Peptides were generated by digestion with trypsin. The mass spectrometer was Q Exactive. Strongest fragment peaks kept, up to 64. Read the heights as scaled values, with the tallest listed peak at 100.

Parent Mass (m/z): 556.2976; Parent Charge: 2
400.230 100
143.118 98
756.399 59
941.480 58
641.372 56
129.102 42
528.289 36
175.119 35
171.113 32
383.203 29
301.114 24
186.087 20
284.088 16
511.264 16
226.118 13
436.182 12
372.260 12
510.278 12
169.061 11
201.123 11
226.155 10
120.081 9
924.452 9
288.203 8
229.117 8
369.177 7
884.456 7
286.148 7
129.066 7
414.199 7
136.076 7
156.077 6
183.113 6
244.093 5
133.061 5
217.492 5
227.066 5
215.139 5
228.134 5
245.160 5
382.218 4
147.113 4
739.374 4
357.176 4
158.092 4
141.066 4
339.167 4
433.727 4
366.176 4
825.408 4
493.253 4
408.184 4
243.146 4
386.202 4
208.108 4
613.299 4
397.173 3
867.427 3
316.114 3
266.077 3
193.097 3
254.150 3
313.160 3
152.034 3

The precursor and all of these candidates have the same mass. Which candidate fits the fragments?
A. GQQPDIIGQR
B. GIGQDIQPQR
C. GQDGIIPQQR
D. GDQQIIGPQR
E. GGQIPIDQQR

Best fit: B
b and y ion matches: 2 for A, 9 for B, 5 for C, 3 for D and 2 for E.

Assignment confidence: 99%
Assigned peaks: a2 = 143.12, y1-NH3 = 158.09, b2 = 171.11, y1 = 175.12, internal GQ = 186.09, internal DI-CO = 201.12, internal QP = 226.12, b3 = 228.13, internal DI = 229.12, internal QD = 244.09, y2-NH3 = 286.15, internal GQD = 301.11, b4-NH3 = 339.17, internal QDI = 357.18, y3-H2O = 382.22, y3-NH3 = 383.20, y3 = 400.23, internal IGQD = 414.20, y7-H2O++ = 433.73, y4-H2O = 510.28, y4-NH3 = 511.26, y4 = 528.29, y5 = 641.37, y6-NH3 = 739.37, y6 = 756.40, y7-NH3 = 867.43, y7 = 884.46, y8-NH3 = 924.45, y8 = 941.48